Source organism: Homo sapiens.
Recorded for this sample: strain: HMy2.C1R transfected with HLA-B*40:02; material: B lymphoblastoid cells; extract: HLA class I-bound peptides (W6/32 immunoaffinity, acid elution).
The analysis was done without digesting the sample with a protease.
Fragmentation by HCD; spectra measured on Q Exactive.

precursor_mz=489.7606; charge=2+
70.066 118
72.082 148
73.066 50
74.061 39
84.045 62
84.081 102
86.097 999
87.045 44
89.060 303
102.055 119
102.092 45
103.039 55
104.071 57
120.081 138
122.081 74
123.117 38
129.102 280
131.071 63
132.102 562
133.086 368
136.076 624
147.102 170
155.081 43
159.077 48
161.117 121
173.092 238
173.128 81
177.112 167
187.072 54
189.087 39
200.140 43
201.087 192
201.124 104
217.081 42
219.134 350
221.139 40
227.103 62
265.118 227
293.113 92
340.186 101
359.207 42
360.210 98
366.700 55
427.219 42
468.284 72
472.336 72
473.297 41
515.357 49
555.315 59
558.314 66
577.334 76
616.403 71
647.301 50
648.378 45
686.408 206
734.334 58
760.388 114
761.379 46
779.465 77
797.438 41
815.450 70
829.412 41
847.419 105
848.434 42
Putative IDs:
* YEKPELSL | very strong, 99%
Mods: none; Theoretical neutral mass: 977.5070 Da; Precursor mass error: -0.3 ppm; Species: Homo sapiens; Neutral mass: 977.507 Da; Residues whose order the peaks leave open: P4-E5
Assigned peaks:
  132.102 y(1)
  219.134 y(2)
  558.314 y(5)
  686.408 y(6)
  815.450 y(7)
  293.113 b(2)
  647.301 b(5)
  760.388 b(6)
  847.419 b(7)
  201.124 y(2)-H2O
  797.438 y(7)-H2O
  829.412 b(7)-H2O
  265.118 a(2)
  227.103 int PE
  340.186 int PEL
  427.219 int PELS
  468.284 int KPEL
  70.066 immonium P
  84.045 immonium E-H2O
  84.081 immonium K-NH3
  86.097 immonium L/I
  102.055 immonium E
  136.076 immonium Y